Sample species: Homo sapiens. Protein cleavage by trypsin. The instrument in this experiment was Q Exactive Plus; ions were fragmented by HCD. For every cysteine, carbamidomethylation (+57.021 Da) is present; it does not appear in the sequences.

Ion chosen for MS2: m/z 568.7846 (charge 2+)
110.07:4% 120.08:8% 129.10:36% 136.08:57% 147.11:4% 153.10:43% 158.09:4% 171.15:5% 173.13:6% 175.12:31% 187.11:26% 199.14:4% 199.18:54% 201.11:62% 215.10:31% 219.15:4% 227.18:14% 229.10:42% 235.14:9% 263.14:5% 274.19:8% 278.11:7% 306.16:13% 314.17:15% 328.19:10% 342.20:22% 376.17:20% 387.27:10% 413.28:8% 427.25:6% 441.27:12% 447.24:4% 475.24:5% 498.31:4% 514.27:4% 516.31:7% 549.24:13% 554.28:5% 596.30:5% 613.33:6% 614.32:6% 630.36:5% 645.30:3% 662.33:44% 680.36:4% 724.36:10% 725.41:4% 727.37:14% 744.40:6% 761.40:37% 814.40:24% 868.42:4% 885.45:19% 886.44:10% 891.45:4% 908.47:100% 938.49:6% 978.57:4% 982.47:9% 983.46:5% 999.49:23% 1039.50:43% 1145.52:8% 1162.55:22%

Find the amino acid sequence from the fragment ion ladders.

Taking the precursor at m/z 568.7846 with its charge of 2+, we get a neutral mass of 1135.555 Da.

The y-ion series, read from the C-terminus, with a start of 19.018 (water plus a proton):
y1 175.12: +156.10 = R
y2 306.16: +131.04 = M
y4 549.24: +243.08 = a gap that may be D + Q, or E + N (this step gives no order)
y5 662.33: +113.09 = L/I
y6 761.40: +99.07 = V
y7 908.47: +147.07 = F
y8 1039.50: +131.03 = M
Step from the final y ion to the whole peptide (MH+): 97.06 = P

Series: b; read from: N-terminus; start: a proton (1.007):
b2 229.10: +228.09 = a gap that may be D + L/I, or E + V, or M + P, or N + N (this step gives no order)
b3 376.17: +147.07 = F
b4 475.24: +99.07 = V

Together the steps give PMFVL[gap 243.08]MR, with each open stretch written as its mass. Leu and Ile weigh the same, so both are written L.

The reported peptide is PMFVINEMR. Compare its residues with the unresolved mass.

243.08: NE, 243.086 by calculation
The peptide's calculated mass is 1135.552 Da.

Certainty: high
Annotation: y7 at 908.47; a2 at 201.11; y5 at 662.33; y8 at 1039.50; b2 at 229.10; y6 at 761.40; y1 at 175.12; b3 at 376.17; y4 at 549.24; y2 at 306.16; immonium F at 120.08; b4 at 475.24; y1-NH3 at 158.09; y7-NH3 at 891.45; a4 at 447.24; y5-NH3 at 645.30